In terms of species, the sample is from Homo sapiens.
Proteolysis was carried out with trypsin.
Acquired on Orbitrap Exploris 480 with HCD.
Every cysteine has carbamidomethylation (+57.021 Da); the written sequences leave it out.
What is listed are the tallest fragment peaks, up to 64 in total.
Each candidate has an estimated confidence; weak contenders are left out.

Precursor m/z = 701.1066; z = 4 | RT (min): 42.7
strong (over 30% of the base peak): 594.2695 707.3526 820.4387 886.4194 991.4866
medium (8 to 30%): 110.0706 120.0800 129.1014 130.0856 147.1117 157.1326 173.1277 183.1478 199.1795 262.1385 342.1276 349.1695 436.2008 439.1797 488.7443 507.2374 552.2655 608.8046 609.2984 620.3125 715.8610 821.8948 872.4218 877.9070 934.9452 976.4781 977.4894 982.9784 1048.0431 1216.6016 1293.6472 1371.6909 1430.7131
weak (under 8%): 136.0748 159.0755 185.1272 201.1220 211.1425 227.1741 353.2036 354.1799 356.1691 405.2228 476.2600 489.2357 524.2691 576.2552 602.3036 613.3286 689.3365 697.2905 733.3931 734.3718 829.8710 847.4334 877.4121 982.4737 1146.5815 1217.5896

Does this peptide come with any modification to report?
No modification to report.

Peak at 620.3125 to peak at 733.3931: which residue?
The difference is 113.0806, which corresponds to leucine or isoleucine (L/I), residue mass 113.0841.

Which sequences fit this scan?
LPGHAGSINEVAFHPDEPIIISASSDK [99%]

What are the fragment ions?
147.1117 -> y1 +K, 262.1385 -> y2 +D, 349.1695 -> y3 +S, 436.2008 -> y4 +S, 507.2374 -> y5 +A, 594.2695 -> y6 +S, 707.3526 -> y7 +I, 354.1799 -> y7^2, 820.4387 -> y8 +I, 1371.6909 -> y13, 211.1425 -> b2 +LP, 405.2228 -> b4 +GH, 476.2600 -> b5 +A, 620.3125 -> b7 +GS, 733.3931 -> b8 +I, 847.4334 -> b9 +N, 976.4781 -> b10 +E, 488.7443 -> b10^2, 1146.5815 -> b12 +VA, 1293.6472 -> b13 +F, 1430.7131 -> b14 +H, 715.8610 -> b14^2, 821.8948 -> b16^2 +PD, 886.4194 -> b17^2 +E, 934.9452 -> b18^2 +P, 991.4866 -> b19^2 +I, 129.1014 -> y1-H2O, 130.0856 -> y1-NH3, 576.2552 -> y6-H2O, 689.3365 -> y7-H2O, 602.3036 -> b7-H2O, 877.4121 -> b17-H2O^2, 877.9070 -> b17-NH3^2, 982.4737 -> b19-H2O^2, 982.9784 -> b19-NH3^2, 183.1478 -> a2, 159.0755 -> int. SA, 173.1277 -> int. SI-CO, 199.1795 -> int. II-CO, 201.1220 -> int. SI, 227.1741 -> int. II, 342.1276 -> int. PDE, 356.1691 -> int. AFH, 439.1797 -> int. PDEP, 552.2655 -> int. PDEPI, 110.0706 -> imm(H), 120.0800 -> imm(F)

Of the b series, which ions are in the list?
b2, b4, b5, b7, b8, b9, b10, b12, b13, b14, b16, b17, b18 and b19.

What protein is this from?
U5 small nuclear ribonucleoprotein 40 kDa protein (SNRNP40, Q96DI7), residues 323 to 349.

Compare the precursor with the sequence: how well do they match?
The error is -2.1 ppm, given a calculated m/z of 701.1081.